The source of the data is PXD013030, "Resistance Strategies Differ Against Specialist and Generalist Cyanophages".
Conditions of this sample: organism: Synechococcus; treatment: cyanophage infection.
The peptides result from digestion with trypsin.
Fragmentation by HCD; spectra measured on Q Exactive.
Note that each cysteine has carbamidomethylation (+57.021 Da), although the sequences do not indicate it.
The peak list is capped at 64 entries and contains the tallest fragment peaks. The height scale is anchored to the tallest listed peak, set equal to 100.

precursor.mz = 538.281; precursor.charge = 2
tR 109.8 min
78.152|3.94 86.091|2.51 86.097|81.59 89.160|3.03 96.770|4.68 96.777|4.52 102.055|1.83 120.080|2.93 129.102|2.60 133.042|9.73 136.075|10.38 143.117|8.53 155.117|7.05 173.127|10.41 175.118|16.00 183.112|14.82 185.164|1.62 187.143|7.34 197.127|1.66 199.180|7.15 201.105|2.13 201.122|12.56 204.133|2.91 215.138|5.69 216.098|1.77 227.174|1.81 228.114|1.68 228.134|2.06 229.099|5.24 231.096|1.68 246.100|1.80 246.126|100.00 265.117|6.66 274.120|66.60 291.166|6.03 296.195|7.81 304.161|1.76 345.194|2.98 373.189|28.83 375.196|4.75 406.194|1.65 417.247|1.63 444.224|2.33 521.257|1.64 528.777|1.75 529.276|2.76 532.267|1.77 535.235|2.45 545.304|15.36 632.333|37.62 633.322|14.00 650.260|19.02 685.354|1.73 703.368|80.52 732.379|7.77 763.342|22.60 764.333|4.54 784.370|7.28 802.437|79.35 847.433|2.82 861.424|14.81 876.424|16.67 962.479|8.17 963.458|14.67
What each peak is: 175.118 y1 +R, 304.161 y2 +E, 375.196 y3 +A, 545.304 y5 +GL, 632.333 y6 +S, 703.368 y7 +A, 802.437 y8 +V, 274.120 b2 +CL, 373.189 b3 +V, 444.224 b4 +A, 685.354 y7-18, 133.042 a1, 246.126 a2, 345.194 a3, 529.276 p-18^2, 216.098 internal ASG, 86.097 Imm-L/I, 102.055 Imm-E
Matches:
* CLVASGLAER (0.99)
Mods: only the fixed ones; Calculated monoisotopic mass: 1074.5492 Da; Share of listed intensity explained: 65%; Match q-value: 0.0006; Precursor neutral mass: 1074.547 Da
Probable co-eluting peptide: LSIIDEDGSK, charge 2, m/z 538.78; its peaks: 201.122 b2, 291.166 y3, 406.194 y4, 535.235 y5, 650.260 y6, 763.342 y7, 876.424 y8, 963.458 y9